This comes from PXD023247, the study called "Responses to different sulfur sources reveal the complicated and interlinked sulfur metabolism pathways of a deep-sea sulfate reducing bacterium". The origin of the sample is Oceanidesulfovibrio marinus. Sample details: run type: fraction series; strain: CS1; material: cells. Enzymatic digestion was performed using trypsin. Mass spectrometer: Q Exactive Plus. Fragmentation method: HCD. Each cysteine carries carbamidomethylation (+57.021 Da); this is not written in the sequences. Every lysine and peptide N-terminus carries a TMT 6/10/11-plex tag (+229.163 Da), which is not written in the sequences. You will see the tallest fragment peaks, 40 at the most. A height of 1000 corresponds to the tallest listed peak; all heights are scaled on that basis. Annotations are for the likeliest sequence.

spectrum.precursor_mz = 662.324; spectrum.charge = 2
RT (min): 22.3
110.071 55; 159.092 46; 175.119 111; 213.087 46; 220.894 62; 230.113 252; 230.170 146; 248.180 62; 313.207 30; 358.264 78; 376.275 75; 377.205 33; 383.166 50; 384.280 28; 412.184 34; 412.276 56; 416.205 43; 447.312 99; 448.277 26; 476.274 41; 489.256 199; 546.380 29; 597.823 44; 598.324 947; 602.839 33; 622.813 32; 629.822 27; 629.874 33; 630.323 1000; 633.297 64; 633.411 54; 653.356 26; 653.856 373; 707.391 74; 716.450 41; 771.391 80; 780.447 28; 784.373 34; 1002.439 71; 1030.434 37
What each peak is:
175.119  y_1
489.256  y_3
377.205  b_1
476.274  b_2
784.373  y_6-CH4SO
412.276  b_2-CH4SO
771.391  b_5-CH4SO
448.277  a_2
630.323  p-CH4SO^2
159.092  imm(W)
230.170  tag ion
Candidates, best first: {"M(ox)VPM(ox)DWQR": "90%"}
Modifications: oxidation on M1 and oxidation on M4; Molecular formula: C54[13C]4H91N14[15N]O16S2; Theoretical neutral mass: 1322.6314 Da; Explained intensity: 39%; Cleavages seen: 4 of 7; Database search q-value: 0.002; Neutral mass: 1322.633 Da